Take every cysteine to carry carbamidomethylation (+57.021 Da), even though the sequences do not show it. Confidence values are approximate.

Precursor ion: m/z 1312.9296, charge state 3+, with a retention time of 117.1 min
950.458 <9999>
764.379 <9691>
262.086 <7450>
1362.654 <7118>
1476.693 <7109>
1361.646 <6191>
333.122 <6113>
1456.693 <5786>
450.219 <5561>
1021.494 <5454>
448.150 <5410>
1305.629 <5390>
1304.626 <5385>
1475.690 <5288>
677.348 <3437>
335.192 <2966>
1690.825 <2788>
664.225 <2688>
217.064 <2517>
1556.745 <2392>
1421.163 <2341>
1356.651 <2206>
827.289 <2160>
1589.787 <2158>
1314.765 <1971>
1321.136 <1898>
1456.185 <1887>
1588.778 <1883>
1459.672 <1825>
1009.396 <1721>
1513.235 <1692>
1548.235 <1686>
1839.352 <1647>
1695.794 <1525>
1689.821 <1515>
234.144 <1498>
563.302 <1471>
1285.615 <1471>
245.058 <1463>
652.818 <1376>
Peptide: M(ox)NADTDYSIAEAAFNKGETAMTINGPWAWSNIDTSK (firm, 99%)
PTMs: oxidation on M1
Molecular formula: C170H254N44O60S2
Theoretical neutral mass: 3935.7618 Da
Cleavages seen: 18 of 35
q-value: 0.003
Species: Escherichia coli
Precursor neutral mass: 3935.767 Da
Annotated peaks: y2 at 234.14, b2-17 at 245.06, b2 at 262.09, b3 at 333.12, y3 at 335.19, b4 at 448.15, y4 at 450.22, y5 at 563.30, y11^2 at 652.82, b6 at 664.23, y6 at 677.35, y7 at 764.38, b7 at 827.29, y8 at 950.46, b9-18 at 1009.40, y9 at 1021.49, y11 at 1304.63, y11+i at 1305.63, y12 at 1361.65, y12+i at 1362.65, y13 at 1475.69, y13+i at 1476.69, y14 at 1588.78, y14+i at 1589.79, y15 at 1689.82, y15+i at 1690.83

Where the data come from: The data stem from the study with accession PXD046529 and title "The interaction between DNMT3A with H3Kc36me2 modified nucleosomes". Source species: Homo sapiens. Sample details: material: recombinant DNMT3A1 (1-427) in complex with H3Kc36me2 nucleosomes; treatment: EDC/sulfo-NHS cross-linking; extract: gel bands above DNMT3A1 1-427, tryptic digest. Enzyme: trypsin. Recorded on Orbitrap Fusion Lumos.